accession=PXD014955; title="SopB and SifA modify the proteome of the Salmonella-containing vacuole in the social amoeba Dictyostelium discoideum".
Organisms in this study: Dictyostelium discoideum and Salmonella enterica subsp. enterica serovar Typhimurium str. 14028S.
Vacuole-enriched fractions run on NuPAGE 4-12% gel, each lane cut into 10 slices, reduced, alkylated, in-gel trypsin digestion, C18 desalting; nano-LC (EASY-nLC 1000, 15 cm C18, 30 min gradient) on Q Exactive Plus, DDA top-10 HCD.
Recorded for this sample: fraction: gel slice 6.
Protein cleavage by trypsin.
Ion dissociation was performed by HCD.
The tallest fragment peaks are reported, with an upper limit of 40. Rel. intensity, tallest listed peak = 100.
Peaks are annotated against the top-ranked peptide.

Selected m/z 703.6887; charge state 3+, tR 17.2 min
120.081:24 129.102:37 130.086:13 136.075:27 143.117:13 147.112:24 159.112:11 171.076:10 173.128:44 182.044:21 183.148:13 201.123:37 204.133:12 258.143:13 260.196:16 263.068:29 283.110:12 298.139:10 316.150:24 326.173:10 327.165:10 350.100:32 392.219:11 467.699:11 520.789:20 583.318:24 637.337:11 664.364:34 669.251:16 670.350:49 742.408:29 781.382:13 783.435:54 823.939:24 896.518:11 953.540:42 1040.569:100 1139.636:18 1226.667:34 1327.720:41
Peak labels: 129.102: y1-18, 130.086: y1-17, 136.075: Y immonium, 147.112: y1, 173.128: a2, 201.123: b2, 258.143: int GVT, 260.196: y2, 263.068: int DM(ox), 298.139: b3-18, 316.150: b3, 327.165: y5-17^2+, 350.100: int SDM(ox), 392.219: y6^2+, 520.789: y9^2+, 583.318: y4, 664.364: y12^2+, 670.350: y5, 742.408: y14^2+, 783.435: y6, 823.939: y15^2+, 896.518: y7, 953.540: y8, 1040.569: y9, 1139.636: y10, 1226.667: y11, 1327.720: y12
Candidate peptides:
1. ISDM(ox)YGVTSVSGILSH(cam)ELK: 45%
2. ISDM(ox)YGVTSVSGILSHE(cam)LK: 30%
Neutral mass: 2108.044 Da